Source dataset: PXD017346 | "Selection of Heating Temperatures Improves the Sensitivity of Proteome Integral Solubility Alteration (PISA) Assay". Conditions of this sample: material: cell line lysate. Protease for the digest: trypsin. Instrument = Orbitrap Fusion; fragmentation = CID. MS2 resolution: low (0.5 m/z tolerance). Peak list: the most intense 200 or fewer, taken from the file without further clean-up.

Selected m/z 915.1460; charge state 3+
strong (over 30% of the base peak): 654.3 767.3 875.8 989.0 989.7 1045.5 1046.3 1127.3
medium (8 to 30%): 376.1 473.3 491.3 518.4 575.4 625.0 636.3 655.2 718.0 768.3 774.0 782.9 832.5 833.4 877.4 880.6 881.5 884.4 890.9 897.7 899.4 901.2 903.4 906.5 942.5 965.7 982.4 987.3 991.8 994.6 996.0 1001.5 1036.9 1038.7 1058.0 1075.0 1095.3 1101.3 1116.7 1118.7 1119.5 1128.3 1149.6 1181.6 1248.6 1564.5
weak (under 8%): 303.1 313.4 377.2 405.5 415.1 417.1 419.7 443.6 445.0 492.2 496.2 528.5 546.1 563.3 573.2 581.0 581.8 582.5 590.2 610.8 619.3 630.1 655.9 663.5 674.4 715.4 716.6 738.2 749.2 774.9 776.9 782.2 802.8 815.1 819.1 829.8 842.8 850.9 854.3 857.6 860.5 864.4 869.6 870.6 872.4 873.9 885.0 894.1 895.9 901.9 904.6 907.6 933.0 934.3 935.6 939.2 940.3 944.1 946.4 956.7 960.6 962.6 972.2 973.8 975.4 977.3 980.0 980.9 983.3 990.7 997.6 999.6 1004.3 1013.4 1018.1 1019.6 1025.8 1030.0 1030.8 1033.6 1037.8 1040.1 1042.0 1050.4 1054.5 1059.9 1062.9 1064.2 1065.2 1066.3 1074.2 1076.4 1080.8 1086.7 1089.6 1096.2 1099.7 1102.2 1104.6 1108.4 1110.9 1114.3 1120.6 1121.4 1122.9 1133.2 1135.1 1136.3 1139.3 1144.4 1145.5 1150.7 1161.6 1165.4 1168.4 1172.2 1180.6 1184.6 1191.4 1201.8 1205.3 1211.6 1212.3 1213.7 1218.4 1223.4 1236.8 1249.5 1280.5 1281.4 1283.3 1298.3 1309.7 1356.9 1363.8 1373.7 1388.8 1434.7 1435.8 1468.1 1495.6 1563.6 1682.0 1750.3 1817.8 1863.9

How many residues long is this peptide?
19 residues.

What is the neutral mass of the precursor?
2742.416 Da, which is the difference m/z − 1.00728 multiplied by 3.

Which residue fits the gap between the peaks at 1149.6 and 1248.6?
The match is valine (V): gap 99.0, residue mass 99.1.

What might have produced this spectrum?
(tmt)-TVEDYQAIVDAEWNILYDK(tmt)
P(correct): 0.99

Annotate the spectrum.
989.0  b15^2
654.3  y3
767.3  y4
1045.5  b16^2
875.8  b13^2
1127.3  b17^2
1248.6  b9
994.6  y6
491.3  y2
655.2  y3 M+1
768.3  y4 M+1
625.0  b9^2
376.1  y1
575.4  b8^2
965.7  b6
880.6  y5
1149.6  b8
718.0  b11^2
782.9  b12^2
636.3  y3-18
473.3  y2-18
881.5  y5 M+1
1150.7  b8 M+1
1434.7  b11
1249.5  b9 M+1
492.2  y2 M+1
1435.8  b11 M+1
1309.7  y8
674.4  b4
1180.6  y7
1495.6  y10
1863.9  b14
377.2  y1 M+1